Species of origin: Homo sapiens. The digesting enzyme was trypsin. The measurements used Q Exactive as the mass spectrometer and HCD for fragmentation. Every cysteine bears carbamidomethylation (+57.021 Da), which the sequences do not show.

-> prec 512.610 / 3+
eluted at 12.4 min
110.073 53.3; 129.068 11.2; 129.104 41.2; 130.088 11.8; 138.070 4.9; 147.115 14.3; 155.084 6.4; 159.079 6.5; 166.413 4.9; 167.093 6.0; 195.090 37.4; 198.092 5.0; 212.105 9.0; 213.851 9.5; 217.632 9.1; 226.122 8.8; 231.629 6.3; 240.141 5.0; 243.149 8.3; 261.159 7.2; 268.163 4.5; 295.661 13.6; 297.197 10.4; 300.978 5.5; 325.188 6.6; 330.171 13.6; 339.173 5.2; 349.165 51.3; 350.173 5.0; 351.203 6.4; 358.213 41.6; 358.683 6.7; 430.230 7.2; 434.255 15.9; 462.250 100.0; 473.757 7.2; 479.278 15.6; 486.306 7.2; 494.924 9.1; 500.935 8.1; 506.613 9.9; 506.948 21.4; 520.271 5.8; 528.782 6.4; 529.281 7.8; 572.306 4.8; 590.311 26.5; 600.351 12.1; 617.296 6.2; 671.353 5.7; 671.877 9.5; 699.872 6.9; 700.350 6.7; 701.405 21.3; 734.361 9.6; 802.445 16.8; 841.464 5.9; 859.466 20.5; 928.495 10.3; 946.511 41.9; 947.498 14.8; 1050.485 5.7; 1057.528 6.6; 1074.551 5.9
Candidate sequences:
1. HGPGIQSGTTNKPNK, 99%
Formula: C64H106N22O22
Backbone bonds with an ion: 13 of 14
Protein match: Filamin-A (FLNA, P21333)
Position in protein: 1361-1375
Protein's organism: Homo sapiens
Measured neutral mass: 1534.808 Da
What each peak is:
| m/z | ion |
|---|---|
| 462.25 | b5 |
| 110.07 | imm H |
| 349.17 | b4 |
| 946.51 | y9 |
| 358.21 | y3 |
| 129.10 | y1-H2O |
| 195.09 | b2 |
| 590.31 | b6 |
| 701.41 | y6 |
| 859.47 | y8 |
| 802.45 | y7 |
| 434.26 | a5 |
| 147.12 | y1 |
| 295.66 | b6^2 |
| 330.17 | b7-H2O^2 |
| 600.35 | y5 |
| 130.09 | y1-NH3 |
| 928.50 | y9-H2O |
| 506.61 | precursor-H2O^3 |
| 734.36 | b8 |
| 212.11 | PN internal |
| 243.15 | y2-H2O |
| 529.28 | y10-NH3^2 |
| 261.16 | y2 |
| 473.76 | y9^2 |
| 430.23 | y8^2 |
| 486.31 | y4 |
| 699.87 | y14^2 |
| 358.68 | b8-H2O^2 |
| 325.19 | GPGI internal |
| 1057.53 | y10-NH3 |
| 159.08 | GT internal |
| 155.08 | GP internal |
| 528.78 | y10-H2O^2 |
| 351.20 | y6^2 |
| 231.63 | b5^2 |
| 167.09 | a2 |
| 841.46 | y8-H2O |
| 1074.55 | y10 |
| 1050.49 | b11 |
| 671.35 | y13^2 |
| 339.17 | b7^2 |
| 572.31 | b6-H2O |